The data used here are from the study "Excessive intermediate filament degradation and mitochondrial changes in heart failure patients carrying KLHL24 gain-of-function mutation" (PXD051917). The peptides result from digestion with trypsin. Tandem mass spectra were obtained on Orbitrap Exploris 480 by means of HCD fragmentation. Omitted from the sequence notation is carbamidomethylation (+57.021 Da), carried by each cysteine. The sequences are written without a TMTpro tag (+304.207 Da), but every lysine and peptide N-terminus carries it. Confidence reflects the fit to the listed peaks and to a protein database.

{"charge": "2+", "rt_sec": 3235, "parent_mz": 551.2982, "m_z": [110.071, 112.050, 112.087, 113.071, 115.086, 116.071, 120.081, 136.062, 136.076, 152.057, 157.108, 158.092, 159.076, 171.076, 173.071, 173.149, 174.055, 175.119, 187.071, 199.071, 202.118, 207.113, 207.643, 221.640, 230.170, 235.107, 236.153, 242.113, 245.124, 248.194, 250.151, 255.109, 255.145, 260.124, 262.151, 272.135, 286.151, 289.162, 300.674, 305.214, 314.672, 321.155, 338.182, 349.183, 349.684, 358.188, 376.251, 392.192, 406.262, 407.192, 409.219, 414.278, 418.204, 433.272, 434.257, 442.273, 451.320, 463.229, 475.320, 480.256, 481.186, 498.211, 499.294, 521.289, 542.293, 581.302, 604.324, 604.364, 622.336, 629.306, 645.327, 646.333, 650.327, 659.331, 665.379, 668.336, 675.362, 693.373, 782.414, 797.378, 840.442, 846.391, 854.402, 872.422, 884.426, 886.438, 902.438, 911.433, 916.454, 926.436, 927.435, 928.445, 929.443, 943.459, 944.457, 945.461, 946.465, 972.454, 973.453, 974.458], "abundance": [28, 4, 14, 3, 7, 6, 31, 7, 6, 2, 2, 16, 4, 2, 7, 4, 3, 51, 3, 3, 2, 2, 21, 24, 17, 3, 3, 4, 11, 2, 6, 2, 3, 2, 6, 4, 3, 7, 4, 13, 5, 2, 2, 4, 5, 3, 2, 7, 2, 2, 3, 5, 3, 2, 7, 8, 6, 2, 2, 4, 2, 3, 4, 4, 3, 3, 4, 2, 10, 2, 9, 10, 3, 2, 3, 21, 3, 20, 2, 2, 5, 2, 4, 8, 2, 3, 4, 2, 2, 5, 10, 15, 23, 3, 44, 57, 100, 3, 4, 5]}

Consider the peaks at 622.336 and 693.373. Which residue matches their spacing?
Observed difference: 71.037. Matching residue: alanine (A). Residue mass: 71.037.

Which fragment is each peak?
112.087 -> immonium R-NH3 | 120.081 -> immonium F | 157.108 -> y1-H2O | 158.092 -> y1-NH3 | 175.119 -> y1 | 242.113 -> int STA-H2O | 245.124 -> y2-NH3 | 260.124 -> int STA | 262.151 -> y2 | 305.214 -> tag ion | 392.192 -> y3-NH3 | 406.262 -> a1 | 407.192 -> int STAF | 409.219 -> y3 | 434.257 -> b1 | 463.229 -> y4-NH3 | 480.256 -> y4 | 521.289 -> b2 | 542.293 -> prec-H2O++ | 581.302 -> y5 | 604.324 -> b3-H2O | 622.336 -> b3 | 650.327 -> y6-H2O | 665.379 -> a4 | 668.336 -> y6 | 675.362 -> b4-H2O | 693.373 -> b4 | 840.442 -> b5

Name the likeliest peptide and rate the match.
ESTAFSR, 99%